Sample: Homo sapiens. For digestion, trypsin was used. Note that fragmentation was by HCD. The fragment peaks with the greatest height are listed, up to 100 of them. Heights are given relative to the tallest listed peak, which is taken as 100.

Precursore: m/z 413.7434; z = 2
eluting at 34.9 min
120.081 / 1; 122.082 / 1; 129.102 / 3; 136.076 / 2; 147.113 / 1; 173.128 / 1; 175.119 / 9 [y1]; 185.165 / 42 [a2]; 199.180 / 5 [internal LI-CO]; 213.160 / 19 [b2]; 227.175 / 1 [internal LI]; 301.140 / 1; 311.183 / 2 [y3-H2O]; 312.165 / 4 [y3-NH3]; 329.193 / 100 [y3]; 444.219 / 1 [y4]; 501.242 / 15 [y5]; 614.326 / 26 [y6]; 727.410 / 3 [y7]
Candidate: VLIGDPGR
Confidence: confident, 99%
Molecular formula: C36H63N11O11 | Theoretical neutral mass: 825.4709 Da | Error: +1.7 ppm | Backbone bonds with an ion: 6 of 7 | Species: Homo sapiens | Precursor neutral mass: 825.472 Da